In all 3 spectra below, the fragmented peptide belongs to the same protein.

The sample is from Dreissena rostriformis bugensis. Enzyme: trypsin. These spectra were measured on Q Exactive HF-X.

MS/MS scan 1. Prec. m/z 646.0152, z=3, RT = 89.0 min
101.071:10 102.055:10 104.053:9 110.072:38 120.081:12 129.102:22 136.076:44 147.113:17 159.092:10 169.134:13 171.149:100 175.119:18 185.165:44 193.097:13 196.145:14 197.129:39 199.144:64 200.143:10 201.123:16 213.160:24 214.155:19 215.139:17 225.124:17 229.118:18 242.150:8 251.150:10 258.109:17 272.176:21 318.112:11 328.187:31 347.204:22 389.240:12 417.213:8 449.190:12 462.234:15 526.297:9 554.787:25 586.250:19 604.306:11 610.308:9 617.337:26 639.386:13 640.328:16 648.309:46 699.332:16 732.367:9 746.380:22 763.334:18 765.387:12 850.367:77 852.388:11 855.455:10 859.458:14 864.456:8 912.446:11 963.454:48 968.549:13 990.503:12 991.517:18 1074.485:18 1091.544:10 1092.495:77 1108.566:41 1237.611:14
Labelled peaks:
101.071  a1
102.055  E immonium
110.072  H immonium
129.102  y1-18
136.076  Y immonium
147.113  y1
214.155  a2
225.124  b2-17
242.150  b2
389.240  y3
462.234  b4
526.297  y4
617.337  y10^2
639.386  y5
640.328  prec-17^3
765.387  b13-18^2
855.455  y7
968.549  y8
ID: QLGYLQHQLTDLHLEK
Chance of being right: 0.99

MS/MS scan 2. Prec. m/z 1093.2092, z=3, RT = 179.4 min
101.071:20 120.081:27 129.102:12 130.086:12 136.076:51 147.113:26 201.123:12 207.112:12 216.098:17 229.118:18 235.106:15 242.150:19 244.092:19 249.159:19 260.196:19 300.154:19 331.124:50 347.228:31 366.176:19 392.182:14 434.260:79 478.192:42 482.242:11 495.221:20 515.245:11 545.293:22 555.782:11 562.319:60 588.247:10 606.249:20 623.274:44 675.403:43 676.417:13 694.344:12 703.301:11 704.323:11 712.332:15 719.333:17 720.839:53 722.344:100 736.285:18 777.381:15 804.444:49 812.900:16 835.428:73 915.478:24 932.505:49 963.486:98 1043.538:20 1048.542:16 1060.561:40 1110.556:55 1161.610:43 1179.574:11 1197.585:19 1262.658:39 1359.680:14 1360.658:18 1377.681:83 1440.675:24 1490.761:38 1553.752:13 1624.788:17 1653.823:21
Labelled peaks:
101.071  Q immonium
120.081  F immonium
129.102  y1-18
130.086  y1-17
136.076  Y immonium
147.113  y1
201.123  a2
207.112  int(FS-28)
216.098  int(SQ)
229.118  b2
235.106  int(FS)
242.150  int(LQ)
244.092  int(QD)
260.196  y2
300.154  int(DLA)
331.124  int(SQD)
347.228  y3
366.176  b3
392.182  int(YLD)
434.260  y4
478.192  int(FSQD)
495.221  b4
545.293  y5-17
555.782  b9^2
562.319  y5
606.249  b5-17
623.274  b5
675.403  y6
712.332  b12-17^2
720.839  b12^2
722.344  b6
777.381  b13^2
804.444  y7
812.900  b14^2
835.428  b7
915.478  y8-17
932.505  y8
963.486  b8
1043.538  y9-17
1060.561  y9
1110.556  b9
1161.610  y10
1179.574  b10-18
1197.585  b10
1262.658  y11
1359.680  y12-18
1360.658  y12-17
1377.681  y12
1440.675  b12
1490.761  y13
1553.752  b13
1624.788  b14
1653.823  y14
ID: DLHEQVLQFSQDLAYLDTTQQEIQSSLK
Chance of being right: 0.99

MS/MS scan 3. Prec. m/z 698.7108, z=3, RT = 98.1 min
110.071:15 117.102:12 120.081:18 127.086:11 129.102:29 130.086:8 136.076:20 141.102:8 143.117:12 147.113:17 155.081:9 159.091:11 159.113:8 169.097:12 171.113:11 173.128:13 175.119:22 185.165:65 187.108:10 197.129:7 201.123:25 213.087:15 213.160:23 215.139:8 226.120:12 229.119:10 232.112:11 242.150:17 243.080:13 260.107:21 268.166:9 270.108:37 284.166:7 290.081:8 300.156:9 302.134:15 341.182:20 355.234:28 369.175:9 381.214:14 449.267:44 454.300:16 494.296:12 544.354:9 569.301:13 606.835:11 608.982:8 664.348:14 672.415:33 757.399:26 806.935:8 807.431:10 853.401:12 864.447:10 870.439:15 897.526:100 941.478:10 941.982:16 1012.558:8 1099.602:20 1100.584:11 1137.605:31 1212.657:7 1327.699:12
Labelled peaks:
175.119  y1
185.165  a2
213.160  b2
242.150  int(GAL)
268.166  int(LGP)
270.108  int(GPD)
302.134  int(DVS)
369.175  int(GPDV)
449.267  y8^2
544.354  y4
606.835  y11^2
608.982  y17^3
664.348  y12^2
672.415  y6
757.399  y14^2
806.935  y15^2
807.431  y15^2+i
864.447  y16^2
897.526  y8
941.478  y18^2
941.982  y18^2+i
1012.558  y9
1099.602  y10
1212.657  y11
1327.699  y12
ID: VLGPDVSVDLSDPQGALQKR
Chance of being right: 0.99

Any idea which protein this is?
B box-type domain-containing protein (DPMN_063208, A0A9D4CA30, Dreissena polymorpha).

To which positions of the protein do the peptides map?
QLGYLQHQLTDLHLEK (143-158), VLGPDVSVDLSDPQGALQKR (159-178), DLHEQVLQFSQDLAYLDTTQQEIQSSLK (340-367).

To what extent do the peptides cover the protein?
The covered part amounts to 64 of 511 residues (13%).